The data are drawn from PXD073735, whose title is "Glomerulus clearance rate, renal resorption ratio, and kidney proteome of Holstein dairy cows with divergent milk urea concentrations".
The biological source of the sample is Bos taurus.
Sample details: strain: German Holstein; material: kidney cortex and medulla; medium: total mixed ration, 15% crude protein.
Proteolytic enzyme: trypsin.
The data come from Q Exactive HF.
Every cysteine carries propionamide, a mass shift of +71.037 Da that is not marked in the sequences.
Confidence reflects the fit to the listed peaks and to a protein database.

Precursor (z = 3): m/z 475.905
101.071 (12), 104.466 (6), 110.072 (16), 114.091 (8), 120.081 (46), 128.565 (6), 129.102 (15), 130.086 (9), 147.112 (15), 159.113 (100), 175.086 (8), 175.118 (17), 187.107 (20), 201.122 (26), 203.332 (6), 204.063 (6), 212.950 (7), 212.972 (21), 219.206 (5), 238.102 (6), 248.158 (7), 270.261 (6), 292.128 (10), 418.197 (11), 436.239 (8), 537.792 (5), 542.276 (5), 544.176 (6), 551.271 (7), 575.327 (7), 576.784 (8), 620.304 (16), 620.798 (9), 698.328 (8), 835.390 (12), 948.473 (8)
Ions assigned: [(110.072, "immonium H"), (120.081, "immonium F"), (129.102, "y1-H2O"), (130.086, "y1-NH3"), (147.112, "y1"), (159.113, "a2"), (187.107, "b2"), (248.158, "y2"), (292.128, "internal SGF"), (418.197, "y7++"), (436.239, "y4"), (551.271, "y5"), (576.784, "y10++"), (620.304, "y11++"), (698.328, "y6"), (835.390, "y7"), (948.473, "y8")]
Leading candidate: SVSGFLHFDTSTK (prob. 99%)
Monoisotopic mass: 1424.6936 Da
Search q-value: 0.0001
Source protein: Nucleoporin 205 (NUP205, A0A3Q1N4S4)
Protein positions: 1189-1201
Order taken from the database: S1-V2, G4-F5, T10-S11